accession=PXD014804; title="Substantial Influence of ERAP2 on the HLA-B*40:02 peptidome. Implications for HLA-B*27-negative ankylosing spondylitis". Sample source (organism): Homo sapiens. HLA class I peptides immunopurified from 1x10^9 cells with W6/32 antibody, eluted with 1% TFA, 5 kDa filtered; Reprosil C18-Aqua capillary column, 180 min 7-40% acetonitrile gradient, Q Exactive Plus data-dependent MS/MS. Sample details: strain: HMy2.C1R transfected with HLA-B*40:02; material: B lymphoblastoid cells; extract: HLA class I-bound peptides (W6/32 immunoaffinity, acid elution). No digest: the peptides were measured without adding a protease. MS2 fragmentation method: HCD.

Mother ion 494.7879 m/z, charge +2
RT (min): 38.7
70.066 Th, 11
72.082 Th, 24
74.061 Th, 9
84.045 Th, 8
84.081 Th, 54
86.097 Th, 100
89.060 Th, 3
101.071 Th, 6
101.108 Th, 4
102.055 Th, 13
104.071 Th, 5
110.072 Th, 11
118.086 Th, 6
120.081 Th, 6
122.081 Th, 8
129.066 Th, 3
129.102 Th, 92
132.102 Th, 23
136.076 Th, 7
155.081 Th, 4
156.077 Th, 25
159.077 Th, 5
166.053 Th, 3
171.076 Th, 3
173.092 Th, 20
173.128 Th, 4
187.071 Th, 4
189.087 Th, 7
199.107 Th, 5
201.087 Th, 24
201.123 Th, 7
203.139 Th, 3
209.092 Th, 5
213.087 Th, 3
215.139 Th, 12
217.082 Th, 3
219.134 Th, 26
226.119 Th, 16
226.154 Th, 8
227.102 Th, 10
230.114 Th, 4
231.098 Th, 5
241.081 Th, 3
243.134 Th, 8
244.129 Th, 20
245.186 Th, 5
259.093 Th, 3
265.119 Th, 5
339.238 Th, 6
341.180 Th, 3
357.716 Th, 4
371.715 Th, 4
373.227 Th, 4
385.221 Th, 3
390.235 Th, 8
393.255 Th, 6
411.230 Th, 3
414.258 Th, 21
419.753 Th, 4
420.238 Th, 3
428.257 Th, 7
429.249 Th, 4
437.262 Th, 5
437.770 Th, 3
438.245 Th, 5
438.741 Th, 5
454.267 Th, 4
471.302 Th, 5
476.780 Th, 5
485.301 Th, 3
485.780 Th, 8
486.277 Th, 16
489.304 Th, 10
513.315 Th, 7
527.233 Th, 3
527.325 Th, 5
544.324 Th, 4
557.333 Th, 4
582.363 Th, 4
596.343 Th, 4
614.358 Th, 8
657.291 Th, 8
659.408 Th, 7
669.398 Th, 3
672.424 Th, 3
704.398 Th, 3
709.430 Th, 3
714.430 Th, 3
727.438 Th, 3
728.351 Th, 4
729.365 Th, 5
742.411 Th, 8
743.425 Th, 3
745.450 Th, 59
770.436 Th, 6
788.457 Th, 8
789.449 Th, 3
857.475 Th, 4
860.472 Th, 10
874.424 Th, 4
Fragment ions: [(86.10, "L/I immonium"), (745.45, "y7"), (84.08, "K-NH3 immonium"), (219.13, "y2"), (132.10, "y1"), (244.13, "b2"), (226.12, "b2-H2O"), (486.28, "prec-NH3^2"), (70.07, "P immonium"), (227.10, "b2-NH3"), (860.47, "y8"), (74.06, "T immonium"), (485.78, "prec-H2O^2"), (201.12, "y2-H2O"), (770.44, "b7"), (339.24, "int(PKI)"), (454.27, "int(DPKI)"), (857.48, "b8"), (101.11, "a1"), (582.36, "b5"), (373.23, "y7^2"), (341.18, "b3"), (669.40, "b6"), (727.44, "y7-H2O"), (420.24, "b8-H2O^2")]
Call: KDPKISTSL
Confidence: 99%
Calculated monoisotopic mass: 987.5601 Da
Mass error: +1.2 ppm
Intensity explained: 42%
Cleavages seen: 7 of 8
Organism: Homo sapiens